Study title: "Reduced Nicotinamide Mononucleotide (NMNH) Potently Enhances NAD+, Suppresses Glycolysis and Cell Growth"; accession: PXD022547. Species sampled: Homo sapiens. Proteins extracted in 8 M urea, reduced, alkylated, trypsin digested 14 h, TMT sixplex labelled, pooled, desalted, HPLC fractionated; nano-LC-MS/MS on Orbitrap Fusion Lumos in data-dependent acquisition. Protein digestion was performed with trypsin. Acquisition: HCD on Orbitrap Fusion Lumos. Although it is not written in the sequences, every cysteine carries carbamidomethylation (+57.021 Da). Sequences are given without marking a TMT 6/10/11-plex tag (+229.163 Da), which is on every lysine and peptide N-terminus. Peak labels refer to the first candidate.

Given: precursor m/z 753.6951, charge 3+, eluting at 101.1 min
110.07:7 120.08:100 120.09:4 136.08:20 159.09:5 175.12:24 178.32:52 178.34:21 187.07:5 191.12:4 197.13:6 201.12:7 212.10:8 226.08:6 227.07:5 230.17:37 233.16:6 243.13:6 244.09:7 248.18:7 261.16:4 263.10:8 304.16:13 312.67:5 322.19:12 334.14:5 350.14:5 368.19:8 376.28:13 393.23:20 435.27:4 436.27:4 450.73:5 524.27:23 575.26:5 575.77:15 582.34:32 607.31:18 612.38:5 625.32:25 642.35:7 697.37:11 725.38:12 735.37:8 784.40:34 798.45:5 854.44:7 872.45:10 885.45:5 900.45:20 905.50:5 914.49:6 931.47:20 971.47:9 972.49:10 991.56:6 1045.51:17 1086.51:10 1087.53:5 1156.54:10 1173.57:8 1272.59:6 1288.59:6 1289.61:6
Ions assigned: 175.12 y1 +R; 322.19 y2 +F; 435.27 y3 +L; 582.34 y4 +F; 697.37 y5 +D; 784.40 y6 +S; 931.47 y7 +F; 1045.51 y8 +N; 1173.57 y9 +Q; 1288.59 y10 +D; 393.23 b1 +Y; 524.27 b2 +M; 625.32 b3 +T; 900.45 b5 +QF; 971.47 b6 +A; 1086.51 b7 +D; 1156.54 y9-NH3; 607.31 b3-H2O; 735.37 b4-H2O; 872.45 a5; 187.07 int. AD; 233.16 int. FL-CO; 244.09 int. DQ; 261.16 int. FL; 263.10 int. DF; 334.14 int. FAD; 350.14 int. FSD; 120.08 immonium F; 136.08 immonium Y; 230.17 tag ion
Candidate peptides:
  YMTQFADQNFSDFLFR	secure
Elemental formula: C102[13C]4H148N23[15N]O29S
Theoretical neutral mass: 2258.0669 Da
Precursor error: -1.5 ppm
Intensity explained: 64%
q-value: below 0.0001
Protein: Nuclear pore complex protein Nup133 (NUP133, Q8WUM0)
Location: 888-903
Observed mass: 2258.063 Da